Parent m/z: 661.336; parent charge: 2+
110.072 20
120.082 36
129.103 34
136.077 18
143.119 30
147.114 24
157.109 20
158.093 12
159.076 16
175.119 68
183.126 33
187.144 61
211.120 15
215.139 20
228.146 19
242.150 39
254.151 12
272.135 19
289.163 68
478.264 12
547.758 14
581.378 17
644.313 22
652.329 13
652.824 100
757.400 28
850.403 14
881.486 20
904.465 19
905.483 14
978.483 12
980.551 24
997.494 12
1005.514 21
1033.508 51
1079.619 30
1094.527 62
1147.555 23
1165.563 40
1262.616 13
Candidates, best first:
  RAPFD(+57.02)LFENR (confidence 90%)
Modifications: carbamidomethylation on D5; Molecular formula: C59H88N18O17; Calculated mass: 1320.6575 Da; Bonds covered: 8 of 9; Protein: Heat shock protein HSP 90-alpha (HSP90AA1, P07900); Protein positions: 346-355
Fragment ions: 120.08 is imm F, 157.11 is y1-H2O, 158.09 is y1-NH3, 175.12 is y1, 211.12 is b2-NH3, 228.15 is b2, 272.14 is y2-NH3, 289.16 is y2, 547.76 is y8++, 644.31 is b5, 652.33 is parent-H2O++, 652.82 is parent-NH3++, 757.40 is b6, 850.40 is y6, 904.47 is b7, 1005.51 is a8, 1033.51 is b8, 1094.53 is y8, 1147.56 is b9, 1165.56 is y9

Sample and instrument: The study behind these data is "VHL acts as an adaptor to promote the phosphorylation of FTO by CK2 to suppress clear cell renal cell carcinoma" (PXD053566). The biological material was derived from Homo sapiens. The study asks how loss of the VHL E3 ligase drives clear cell renal cell carcinoma, and proposes that VHL binds the m6A demethylase FTO and acts as an adaptor for CK2 phosphorylation of FTO. Two proteomics runs are deposited, likely from interaction or phosphorylation analysis of cultured cells. Proteins were cut into peptides with trypsin. Instrument: Q Exactive HF (fragmentation by HCD).